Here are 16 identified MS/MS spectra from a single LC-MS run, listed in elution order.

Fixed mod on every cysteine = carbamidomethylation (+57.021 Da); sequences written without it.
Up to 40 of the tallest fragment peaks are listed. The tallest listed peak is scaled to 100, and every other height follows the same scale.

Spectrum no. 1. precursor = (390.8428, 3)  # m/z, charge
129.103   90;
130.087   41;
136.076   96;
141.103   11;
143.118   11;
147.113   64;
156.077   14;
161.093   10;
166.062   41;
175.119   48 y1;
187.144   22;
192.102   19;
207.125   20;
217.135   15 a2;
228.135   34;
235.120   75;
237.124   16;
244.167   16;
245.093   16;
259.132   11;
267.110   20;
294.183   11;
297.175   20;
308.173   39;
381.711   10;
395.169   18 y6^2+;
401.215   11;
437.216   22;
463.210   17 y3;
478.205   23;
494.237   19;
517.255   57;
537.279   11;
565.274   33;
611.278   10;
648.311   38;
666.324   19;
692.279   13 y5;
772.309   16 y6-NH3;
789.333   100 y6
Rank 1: FPHPNDCQR (near certain, 99%)
Elemental formula: C49H71N17O15S
Share of listed intensity explained: 19%
Precursor neutral mass: 1169.507 Da
Order not shown by the fragments: F1-H3, N5-D6, C7-Q8

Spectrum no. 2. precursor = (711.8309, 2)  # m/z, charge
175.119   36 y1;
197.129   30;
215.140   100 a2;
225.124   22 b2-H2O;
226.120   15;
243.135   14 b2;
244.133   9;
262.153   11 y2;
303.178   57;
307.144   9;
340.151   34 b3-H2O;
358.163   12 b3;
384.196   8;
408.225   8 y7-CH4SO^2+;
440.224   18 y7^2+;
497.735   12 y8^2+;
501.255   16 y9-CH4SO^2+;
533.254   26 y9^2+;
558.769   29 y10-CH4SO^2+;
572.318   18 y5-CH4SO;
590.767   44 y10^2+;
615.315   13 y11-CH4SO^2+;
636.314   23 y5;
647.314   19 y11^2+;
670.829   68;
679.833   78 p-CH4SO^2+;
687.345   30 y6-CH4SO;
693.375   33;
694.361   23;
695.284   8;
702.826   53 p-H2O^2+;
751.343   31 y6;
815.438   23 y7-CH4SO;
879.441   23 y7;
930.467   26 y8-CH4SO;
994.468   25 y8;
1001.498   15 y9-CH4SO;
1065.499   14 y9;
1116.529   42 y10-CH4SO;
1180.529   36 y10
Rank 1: EIDADKDNM(ox)LSR (near certain, 99%)
Elemental formula: C56H95N17O24S
Share of listed intensity explained: 77%
Precursor neutral mass: 1421.647 Da
Order not shown by the fragments: N8-L10

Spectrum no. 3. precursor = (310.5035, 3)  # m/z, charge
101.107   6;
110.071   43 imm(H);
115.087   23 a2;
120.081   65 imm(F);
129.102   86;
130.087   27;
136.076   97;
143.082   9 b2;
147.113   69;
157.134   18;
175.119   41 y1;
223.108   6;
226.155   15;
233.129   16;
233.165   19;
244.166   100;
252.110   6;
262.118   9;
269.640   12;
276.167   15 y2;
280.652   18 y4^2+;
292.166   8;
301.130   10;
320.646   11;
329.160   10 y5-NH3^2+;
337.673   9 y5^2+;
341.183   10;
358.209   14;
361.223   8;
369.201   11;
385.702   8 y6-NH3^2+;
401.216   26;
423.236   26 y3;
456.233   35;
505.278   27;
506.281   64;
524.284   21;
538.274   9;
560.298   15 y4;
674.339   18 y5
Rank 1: AALNHFTR (near certain, 99%)
Elemental formula: C41H64N14O11
Share of listed intensity explained: 29%
Precursor neutral mass: 928.489 Da
Order not shown by the fragments: none

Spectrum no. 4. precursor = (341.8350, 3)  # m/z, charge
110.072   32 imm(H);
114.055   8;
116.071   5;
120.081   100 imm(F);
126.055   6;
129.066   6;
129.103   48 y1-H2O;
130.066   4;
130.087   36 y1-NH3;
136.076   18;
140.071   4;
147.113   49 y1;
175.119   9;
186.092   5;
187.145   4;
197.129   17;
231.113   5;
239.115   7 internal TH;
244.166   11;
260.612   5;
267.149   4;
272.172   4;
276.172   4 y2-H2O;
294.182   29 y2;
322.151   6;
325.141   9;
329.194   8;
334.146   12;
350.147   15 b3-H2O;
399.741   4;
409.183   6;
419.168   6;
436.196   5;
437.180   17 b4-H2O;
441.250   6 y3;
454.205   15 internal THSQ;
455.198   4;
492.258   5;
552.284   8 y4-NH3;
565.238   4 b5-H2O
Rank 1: ETHSQFFK (very likely, 90%)
Elemental formula: C47H66N12O14
Share of listed intensity explained: 67%
Precursor neutral mass: 1022.483 Da
Order not shown by the fragments: E1-Q5

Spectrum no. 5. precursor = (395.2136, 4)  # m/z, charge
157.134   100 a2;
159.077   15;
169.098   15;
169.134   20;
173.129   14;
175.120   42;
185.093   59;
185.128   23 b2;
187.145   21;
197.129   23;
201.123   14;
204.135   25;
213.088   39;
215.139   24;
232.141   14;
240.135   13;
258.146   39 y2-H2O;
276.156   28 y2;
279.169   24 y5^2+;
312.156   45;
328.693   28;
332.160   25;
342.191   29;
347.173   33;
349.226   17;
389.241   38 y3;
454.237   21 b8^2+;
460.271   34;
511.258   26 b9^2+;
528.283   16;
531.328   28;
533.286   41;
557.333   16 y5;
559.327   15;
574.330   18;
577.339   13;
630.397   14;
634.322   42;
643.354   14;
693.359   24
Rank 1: AIKDHLDNNPALEK (very likely, 90%)
Elemental formula: C68H112N20O23
Share of listed intensity explained: 29%
Precursor neutral mass: 1576.825 Da
Order not shown by the fragments: A1-I2, K3-N8, P10-A11, E13-K14

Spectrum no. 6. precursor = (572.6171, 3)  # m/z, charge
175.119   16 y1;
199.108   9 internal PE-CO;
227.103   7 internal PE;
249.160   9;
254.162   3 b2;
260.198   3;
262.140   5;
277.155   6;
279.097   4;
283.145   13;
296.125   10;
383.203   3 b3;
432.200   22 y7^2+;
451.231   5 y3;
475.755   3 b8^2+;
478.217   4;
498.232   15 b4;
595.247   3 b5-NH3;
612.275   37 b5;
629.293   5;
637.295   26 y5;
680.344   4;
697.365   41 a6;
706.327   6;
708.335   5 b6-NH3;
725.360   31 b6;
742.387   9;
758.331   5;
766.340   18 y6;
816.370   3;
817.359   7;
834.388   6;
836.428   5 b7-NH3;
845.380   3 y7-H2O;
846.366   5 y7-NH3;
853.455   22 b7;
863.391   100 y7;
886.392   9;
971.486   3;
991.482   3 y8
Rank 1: RPEDNLKPEGEFER (near certain, 99%)
Elemental formula: C73H114N22O26
Share of listed intensity explained: 78%
Precursor neutral mass: 1714.829 Da
Order not shown by the fragments: R1-P2, G10-E11, F12-E13

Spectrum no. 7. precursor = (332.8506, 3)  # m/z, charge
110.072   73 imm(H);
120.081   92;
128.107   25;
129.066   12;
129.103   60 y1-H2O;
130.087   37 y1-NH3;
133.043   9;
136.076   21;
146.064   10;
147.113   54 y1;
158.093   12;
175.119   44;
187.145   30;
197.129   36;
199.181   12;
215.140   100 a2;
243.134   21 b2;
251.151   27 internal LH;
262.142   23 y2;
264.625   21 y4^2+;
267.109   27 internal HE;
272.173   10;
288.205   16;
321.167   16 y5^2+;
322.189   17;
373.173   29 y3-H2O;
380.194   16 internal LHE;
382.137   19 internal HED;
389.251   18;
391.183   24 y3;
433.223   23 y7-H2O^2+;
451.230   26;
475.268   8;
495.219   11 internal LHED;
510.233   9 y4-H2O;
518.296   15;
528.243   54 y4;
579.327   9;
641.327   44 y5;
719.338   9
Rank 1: IEILHEDK (near certain, 99%)
Elemental formula: C44H73N11O15
Share of listed intensity explained: 62%
Precursor neutral mass: 995.530 Da
Order not shown by the fragments: I1-E2

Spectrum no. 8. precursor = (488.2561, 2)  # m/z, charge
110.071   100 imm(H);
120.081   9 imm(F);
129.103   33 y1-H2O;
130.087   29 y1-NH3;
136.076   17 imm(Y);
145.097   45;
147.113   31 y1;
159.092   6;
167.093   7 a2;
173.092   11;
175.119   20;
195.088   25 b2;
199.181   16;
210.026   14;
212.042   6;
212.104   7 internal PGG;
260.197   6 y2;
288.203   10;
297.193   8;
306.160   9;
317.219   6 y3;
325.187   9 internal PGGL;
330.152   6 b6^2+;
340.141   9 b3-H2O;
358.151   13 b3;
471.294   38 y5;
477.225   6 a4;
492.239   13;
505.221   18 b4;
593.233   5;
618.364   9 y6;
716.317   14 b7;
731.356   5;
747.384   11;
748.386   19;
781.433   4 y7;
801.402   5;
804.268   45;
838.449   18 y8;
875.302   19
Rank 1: HGYFPGGLK (near certain, 99%)
Elemental formula: C47H66N12O11
Share of listed intensity explained: 61%
Precursor neutral mass: 974.498 Da
Order not shown by the fragments: P5-G6

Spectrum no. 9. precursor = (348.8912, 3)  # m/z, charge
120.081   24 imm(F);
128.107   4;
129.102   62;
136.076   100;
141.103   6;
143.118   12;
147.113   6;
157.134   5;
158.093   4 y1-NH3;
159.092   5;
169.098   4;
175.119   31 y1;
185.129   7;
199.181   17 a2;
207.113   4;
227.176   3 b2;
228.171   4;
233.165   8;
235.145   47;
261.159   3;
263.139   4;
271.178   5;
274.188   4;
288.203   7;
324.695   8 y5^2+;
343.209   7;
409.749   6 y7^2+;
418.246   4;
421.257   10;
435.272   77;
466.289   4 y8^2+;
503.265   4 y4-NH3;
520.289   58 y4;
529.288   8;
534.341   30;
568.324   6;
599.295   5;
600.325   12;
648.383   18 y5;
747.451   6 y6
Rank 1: LLAVKPTFR (near certain, 99%)
Elemental formula: C50H85N13O11
Share of listed intensity explained: 29%
Precursor neutral mass: 1043.652 Da
Order not shown by the fragments: P6-F8

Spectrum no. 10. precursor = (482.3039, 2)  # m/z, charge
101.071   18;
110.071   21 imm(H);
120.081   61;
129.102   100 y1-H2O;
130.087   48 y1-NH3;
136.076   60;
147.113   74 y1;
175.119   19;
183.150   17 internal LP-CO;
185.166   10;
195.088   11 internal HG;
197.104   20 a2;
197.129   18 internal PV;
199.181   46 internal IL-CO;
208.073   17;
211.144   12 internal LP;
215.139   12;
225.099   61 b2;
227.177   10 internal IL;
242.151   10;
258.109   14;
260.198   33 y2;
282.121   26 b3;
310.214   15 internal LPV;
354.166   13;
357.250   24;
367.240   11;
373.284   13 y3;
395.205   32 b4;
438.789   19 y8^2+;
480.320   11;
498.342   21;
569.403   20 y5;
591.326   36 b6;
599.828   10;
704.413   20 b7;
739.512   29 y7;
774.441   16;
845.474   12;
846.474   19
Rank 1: SHGLPVILK (near certain, 99%)
Elemental formula: C45H78N12O11
Share of listed intensity explained: 65%
Precursor neutral mass: 962.593 Da
Order not shown by the fragments: P5-V6

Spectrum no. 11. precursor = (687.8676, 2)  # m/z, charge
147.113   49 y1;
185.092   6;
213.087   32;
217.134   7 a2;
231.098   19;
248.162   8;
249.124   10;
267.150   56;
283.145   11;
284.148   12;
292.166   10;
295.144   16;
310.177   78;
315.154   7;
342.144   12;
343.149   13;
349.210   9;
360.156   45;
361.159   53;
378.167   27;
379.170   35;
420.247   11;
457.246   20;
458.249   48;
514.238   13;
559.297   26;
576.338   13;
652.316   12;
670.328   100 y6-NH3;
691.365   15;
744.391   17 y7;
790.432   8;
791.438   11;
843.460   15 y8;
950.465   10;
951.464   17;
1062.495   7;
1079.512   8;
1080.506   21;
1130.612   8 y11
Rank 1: FPSTVVGPNDTIK (very likely, 90%)
Elemental formula: C62H99N15O20
Share of listed intensity explained: 22%
Precursor neutral mass: 1373.721 Da
Order not shown by the fragments: F1-P2, S3-V5, G7-I12

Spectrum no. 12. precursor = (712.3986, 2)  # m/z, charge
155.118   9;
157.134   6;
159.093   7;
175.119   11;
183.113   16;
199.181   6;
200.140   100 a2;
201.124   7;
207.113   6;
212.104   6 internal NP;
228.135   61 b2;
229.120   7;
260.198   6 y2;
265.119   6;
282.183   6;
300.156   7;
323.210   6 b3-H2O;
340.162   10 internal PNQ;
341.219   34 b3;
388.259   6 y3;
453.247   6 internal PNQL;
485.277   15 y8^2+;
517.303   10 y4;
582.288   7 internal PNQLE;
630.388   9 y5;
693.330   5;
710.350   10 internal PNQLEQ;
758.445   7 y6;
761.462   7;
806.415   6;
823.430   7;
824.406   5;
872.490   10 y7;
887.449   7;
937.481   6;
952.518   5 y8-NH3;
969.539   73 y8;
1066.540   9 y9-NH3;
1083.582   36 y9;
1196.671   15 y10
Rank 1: NLLNPNQLEQIK (near certain, 99%)
Elemental formula: C62H106N18O20
Share of listed intensity explained: 76%
Precursor neutral mass: 1422.783 Da
Order not shown by the fragments: N1-L2, I11-K12

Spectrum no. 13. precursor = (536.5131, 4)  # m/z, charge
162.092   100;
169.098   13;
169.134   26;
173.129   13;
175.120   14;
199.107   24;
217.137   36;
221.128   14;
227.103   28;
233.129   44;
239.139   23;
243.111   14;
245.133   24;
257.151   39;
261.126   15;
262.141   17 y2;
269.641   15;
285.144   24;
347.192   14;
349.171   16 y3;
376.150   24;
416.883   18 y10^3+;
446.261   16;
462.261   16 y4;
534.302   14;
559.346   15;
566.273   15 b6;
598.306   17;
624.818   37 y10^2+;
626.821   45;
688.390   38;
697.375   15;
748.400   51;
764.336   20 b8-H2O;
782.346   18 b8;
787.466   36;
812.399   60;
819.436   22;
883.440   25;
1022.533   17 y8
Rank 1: GNHTGVESLPEYFHLLSDK (very likely, 90%)
Elemental formula: C96H143N25O31
Share of listed intensity explained: 17%
Precursor neutral mass: 2142.023 Da
Order not shown by the fragments: G1-V6, E7-S8, P10-E11, Y12-L15, D18-K19

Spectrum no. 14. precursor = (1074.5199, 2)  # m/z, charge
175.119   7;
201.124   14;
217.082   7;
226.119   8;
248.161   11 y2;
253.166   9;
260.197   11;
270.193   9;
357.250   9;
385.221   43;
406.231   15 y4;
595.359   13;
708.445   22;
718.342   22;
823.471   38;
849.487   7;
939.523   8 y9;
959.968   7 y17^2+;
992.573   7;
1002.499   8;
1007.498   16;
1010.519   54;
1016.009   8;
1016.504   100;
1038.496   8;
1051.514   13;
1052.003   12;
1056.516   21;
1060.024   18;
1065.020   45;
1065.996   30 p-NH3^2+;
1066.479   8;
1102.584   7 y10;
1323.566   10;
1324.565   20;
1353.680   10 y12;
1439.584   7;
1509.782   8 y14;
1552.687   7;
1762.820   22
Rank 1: GTADFFGVNHYTGYLVSATK (very likely, 90%)
Elemental formula: C99H142N24O30
Share of listed intensity explained: 14%
Precursor neutral mass: 2147.025 Da
Order not shown by the fragments: G1-A3, D4-F6, G7-V8, N9-H10, T12-V16, S17-A18, T19-K20

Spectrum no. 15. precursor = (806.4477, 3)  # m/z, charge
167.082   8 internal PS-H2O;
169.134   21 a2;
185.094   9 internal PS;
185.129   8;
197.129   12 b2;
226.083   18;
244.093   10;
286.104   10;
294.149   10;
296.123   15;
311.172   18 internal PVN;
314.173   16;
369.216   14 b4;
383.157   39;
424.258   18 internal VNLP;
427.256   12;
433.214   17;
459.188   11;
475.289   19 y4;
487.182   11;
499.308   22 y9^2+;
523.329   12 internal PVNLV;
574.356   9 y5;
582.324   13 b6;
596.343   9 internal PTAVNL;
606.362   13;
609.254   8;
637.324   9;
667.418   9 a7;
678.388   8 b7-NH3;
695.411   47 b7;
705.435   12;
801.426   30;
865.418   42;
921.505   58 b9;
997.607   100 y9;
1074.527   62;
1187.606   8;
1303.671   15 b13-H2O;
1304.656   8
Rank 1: VPTAVNLPEPSESVPVNLVTVQK (very likely, 90%)
Elemental formula: C108H181N27O35
Share of listed intensity explained: 53%
Precursor neutral mass: 2416.321 Da
Order not shown by the fragments: V1-P2, T3-A4, V5-N6, P8-E9, P10-V14, P15-L18, T20-K23

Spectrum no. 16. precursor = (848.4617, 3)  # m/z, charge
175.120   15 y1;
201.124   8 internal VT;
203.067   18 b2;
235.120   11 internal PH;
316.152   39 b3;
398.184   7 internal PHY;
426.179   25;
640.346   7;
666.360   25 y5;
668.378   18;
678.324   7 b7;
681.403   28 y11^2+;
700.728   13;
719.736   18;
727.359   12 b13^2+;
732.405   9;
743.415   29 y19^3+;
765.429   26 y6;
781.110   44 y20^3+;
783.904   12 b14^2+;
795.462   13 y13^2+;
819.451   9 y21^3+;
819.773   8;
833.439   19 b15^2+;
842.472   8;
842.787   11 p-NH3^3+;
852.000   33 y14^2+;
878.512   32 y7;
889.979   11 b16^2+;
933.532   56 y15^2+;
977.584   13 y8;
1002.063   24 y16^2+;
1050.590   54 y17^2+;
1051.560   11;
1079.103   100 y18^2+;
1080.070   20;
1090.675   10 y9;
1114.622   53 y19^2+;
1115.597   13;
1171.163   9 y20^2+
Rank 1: SDLAGPHYLLDRDLVLVTINYR (near certain, 99%)
Elemental formula: C115H183N31O34
Share of listed intensity explained: 83%
Precursor neutral mass: 2542.363 Da
Order not shown by the fragments: L10-D11, R12-D13, T18-Y21

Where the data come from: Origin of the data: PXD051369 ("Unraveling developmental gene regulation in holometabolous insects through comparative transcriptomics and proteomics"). Organism of origin: Bombyx mori. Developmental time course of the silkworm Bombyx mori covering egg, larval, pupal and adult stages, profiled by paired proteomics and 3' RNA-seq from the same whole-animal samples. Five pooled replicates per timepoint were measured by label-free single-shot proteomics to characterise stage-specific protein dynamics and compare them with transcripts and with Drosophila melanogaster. Experimental condition: material: whole animal; time: pupa, day 3 post-pupation; stage: pupa. Cleaved with trypsin. Mass spectrometer Orbitrap Exploris 480, fragmentation HCD.